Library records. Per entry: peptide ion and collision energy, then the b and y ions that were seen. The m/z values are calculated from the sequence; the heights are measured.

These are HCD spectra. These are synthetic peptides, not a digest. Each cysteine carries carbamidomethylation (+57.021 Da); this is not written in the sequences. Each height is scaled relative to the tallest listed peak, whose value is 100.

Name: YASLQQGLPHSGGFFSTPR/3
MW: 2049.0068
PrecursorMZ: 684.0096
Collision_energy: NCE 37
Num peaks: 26
175.119 7 y1+
235.108 51 b2+
272.172 13 y2+
322.140 26 b3+
373.219 5 y3+
435.224 1 b4+
460.251 11 y4+
546.765 25 y10++
595.291 39 y11++
607.320 10 y5+
651.833 2 y12++
680.344 5 y13++
754.388 4 y6+
808.402 1 y15++
811.410 7 y7+
861.446 2 b8+
864.944 1 y16++
868.431 33 y8+
908.460 3 y17++
938.455 6 b18++
955.463 74 y9+
1092.522 19 y10+
1189.575 100 y11+
1302.659 3 y12+
1359.680 12 y13+
1487.739 3 y14+

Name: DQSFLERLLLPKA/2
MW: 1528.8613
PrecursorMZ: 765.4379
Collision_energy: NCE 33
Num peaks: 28
218.150 16 y2+
244.093 15 b2+
315.203 100 y3+
331.125 5 b3+
428.287 12 y4+
438.714 4 b7++
478.193 1 b4+
495.256 4 b8++
526.845 1 y9++
541.371 1 y5+
551.798 2 b9++
591.277 1 b5+
608.340 1 b10++
643.895 3 y11++
654.455 1 y6+
656.867 1 b11++
707.924 5 y12++
720.320 1 b6+
720.914 1 b12++
810.556 3 y7+
876.421 3 b7+
939.599 3 y8+
989.505 5 b8+
1052.683 4 y9+
1102.589 15 b9+
1199.751 2 y10+
1215.673 51 b10+
1286.783 4 y11+

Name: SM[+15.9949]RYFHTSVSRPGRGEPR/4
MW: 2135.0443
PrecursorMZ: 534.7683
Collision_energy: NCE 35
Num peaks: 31
175.119 14 y1+
235.075 1 b2+
272.172 100 y2+
307.672 1 y5++
308.842 1 y8+++
370.876 2 y10+++
384.709 6 y7++
391.176 2 b3+
399.886 5 y11+++
401.214 1 y3+
419.687 7 b6++
433.569 11 y12+++
458.236 6 y4+
462.760 1 y8++
470.211 4 b7++
479.255 12 y13+++
489.238 1 b12+++
506.276 7 y9++
513.727 1 b8++
528.278 10 y14+++
554.239 2 b4+
555.810 6 y10++
560.279 1 b14+++
582.633 13 y15+++
599.326 24 y11++
622.301 17 b16+++
649.850 27 y12++
701.308 7 b5+
718.379 3 y13++
768.411 2 y7+
838.366 2 b6+

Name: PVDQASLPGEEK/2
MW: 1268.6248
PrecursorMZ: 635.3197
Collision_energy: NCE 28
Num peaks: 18
147.113 19 y1+
197.128 53 b2+
276.155 15 y2+
312.155 36 b3+
440.214 25 b4+
462.219 6 y4+
511.251 23 b5+
559.272 94 y5+
598.283 10 b6+
672.356 18 y6+
711.367 14 b7+
759.388 53 y7+
830.425 41 y8+
958.484 19 y9+
994.484 4 b10+
1073.511 100 y10+
1123.527 4 b11+
1172.579 18 y11+

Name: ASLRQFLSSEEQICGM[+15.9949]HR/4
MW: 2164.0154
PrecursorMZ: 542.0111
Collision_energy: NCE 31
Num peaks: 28
159.076 11 b2+
175.119 19 y1+
278.664 1 b5++
312.178 11 y2+
338.636 10 y5++
352.198 11 b6++
395.178 7 y6++
408.740 4 b7++
421.513 1 y10+++
428.262 10 b4+
459.208 11 y7++
459.213 11 y3+
516.235 34 y4+
523.729 17 y8++
556.320 27 b5+
588.250 15 y9++
631.766 27 y10++
631.961 2 y15+++
669.656 6 y16+++
675.282 73 y11++
676.265 100 y5+
698.667 6 y17+++
703.389 90 b6+
789.349 33 y6+
816.473 22 b7+
903.505 6 b8+
917.408 15 y7+
1046.451 6 y8+

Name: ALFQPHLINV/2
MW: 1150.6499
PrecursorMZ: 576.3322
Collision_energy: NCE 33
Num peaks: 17
118.086 11 y1+
185.128 63 b2+
232.129 31 y2+
332.197 13 b3+
345.213 2 y3+
458.297 3 y4+
460.255 5 b4+
557.308 2 b5+
595.356 27 y5+
692.409 100 y6+
694.367 10 b6+
807.451 19 b7+
820.468 8 y7+
920.535 13 b8+
967.536 30 y8+
1034.578 6 b9+
1080.620 3 y9+

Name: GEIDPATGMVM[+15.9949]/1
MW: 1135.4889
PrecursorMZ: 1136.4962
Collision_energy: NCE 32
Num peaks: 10
166.053 43 y1+
265.122 69 y2+
396.162 30 y3+
415.182 22 b4+
453.184 20 y4+
554.231 26 y5+
684.320 46 b7+
722.321 100 y7+
741.341 24 b8+
872.382 36 b9+

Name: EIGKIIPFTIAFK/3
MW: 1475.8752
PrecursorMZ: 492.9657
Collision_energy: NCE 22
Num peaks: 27
147.113 2 y1+
239.655 4 y4++
243.134 4 b2+
290.179 7 y5++
294.181 4 y2+
327.713 2 b6++
365.218 14 y3+
376.239 3 b7++
412.239 100 y7++
428.250 1 b4+
449.773 1 b8++
468.781 3 y8++
478.302 21 y4+
500.297 1 b9++
525.323 3 y9++
541.334 4 b5+
579.350 39 y5+
589.371 1 y10++
617.882 21 y11++
654.419 8 b6+
674.424 1 y12++
726.419 16 y6+
823.471 55 y7+
898.540 1 b8+
936.555 1 y8+
999.587 1 b9+
1049.639 1 y9+

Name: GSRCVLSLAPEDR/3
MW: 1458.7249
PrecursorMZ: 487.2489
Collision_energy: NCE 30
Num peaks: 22
145.061 3 b2+
175.119 17 y1+
258.624 30 y4++
280.634 2 b5++
290.146 16 y2+
294.143 5 y5++
337.176 1 b6++
380.692 5 b7++
419.188 8 y3+
437.234 2 b8++
461.193 4 b4+
472.753 1 b9++
516.241 100 y4+
560.261 14 b5+
587.278 34 y5+
673.345 11 b6+
700.362 11 y6+
760.377 22 b7+
787.394 25 y7+
873.461 11 b8+
900.479 2 y8+
944.498 7 b9+

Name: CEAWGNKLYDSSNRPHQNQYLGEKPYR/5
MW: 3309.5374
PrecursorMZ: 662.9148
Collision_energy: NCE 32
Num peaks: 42
175.119 21 y1+
218.121 3 y3++
282.169 7 y4++
290.081 95 b2+
338.182 6 y2+
361.118 82 b3+
375.201 19 y6++
431.743 16 y7++
435.235 59 y3+
480.224 8 b8++
513.274 7 y8++
547.197 8 b4+
561.251 5 b14+++
563.330 32 y4+
577.304 6 y9++
604.218 6 b5+
634.325 11 y10++
663.001 13 y16+++
681.974 3 b17+++
692.012 23 y17+++
698.354 6 y11++
719.989 9 b18+++
730.354 39 y18+++
749.394 100 y6+
762.675 7 b19+++
763.322 11 b13++
784.709 63 y19+++
815.410 10 y13++
822.403 27 y20+++
846.356 6 b7+
862.478 48 y7+
865.102 7 y21+++
922.123 8 y23+++
958.429 5 b16++
959.440 10 b8+
959.444 10 b24+++
1025.542 18 y8+
1037.514 9 y17++
1095.028 9 y18++
1153.600 4 y9+
1176.559 9 y19++
1267.643 7 y10+

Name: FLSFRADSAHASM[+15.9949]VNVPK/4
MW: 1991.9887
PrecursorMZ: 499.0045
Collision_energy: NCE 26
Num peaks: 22
147.113 2 y1+
244.166 8 y2+
261.160 7 b2+
343.234 1 y3+
457.277 1 y4+
499.758 2 y9++
500.253 1 y14+++
535.277 1 y10++
549.275 4 y15+++
556.345 1 y5+
566.780 1 b10++
578.286 100 y16+++
578.793 2 y11++
615.981 28 y17+++
671.825 1 y13++
703.381 1 y6+
719.333 1 b13++
768.867 1 b14++
790.413 3 y7+
825.888 1 b15++
861.450 3 y8+
995.495 1 b9+

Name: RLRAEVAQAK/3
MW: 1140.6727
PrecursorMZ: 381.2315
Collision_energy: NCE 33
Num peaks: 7
147.113 69 y1+
218.150 16 y2+
313.690 33 b5++
346.208 10 y3+
363.224 36 b6++
398.743 75 b7++
462.772 100 b8++

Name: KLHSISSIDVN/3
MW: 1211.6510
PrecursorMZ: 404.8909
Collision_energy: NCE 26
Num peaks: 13
133.061 100 y1+
232.129 4 y2+
242.186 3 b2+
333.700 3 b6++
377.216 12 b7++
379.245 8 b3+
433.758 14 b8++
491.272 65 b9++
579.361 7 b5+
666.393 4 b6+
753.425 12 b7+
866.509 3 b8+
981.536 43 b9+

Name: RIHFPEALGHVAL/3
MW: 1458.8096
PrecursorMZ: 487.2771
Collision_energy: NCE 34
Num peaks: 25
132.102 9 y1+
203.139 14 y2+
204.129 12 b3++
270.192 7 b2+
277.664 14 b4++
302.207 2 y3+
326.190 5 b5++
390.711 27 b6++
407.251 100 b3+
426.230 37 b7++
439.266 4 y4+
453.756 9 y9++
482.772 8 b8++
496.288 6 y5+
511.283 38 b9++
554.320 57 b4+
579.812 17 b10++
609.372 3 y6+
680.409 6 y7+
780.415 5 b6+
809.452 3 y8+
851.452 7 b7+
906.504 5 y9+
964.536 4 b8+
1021.558 32 b9+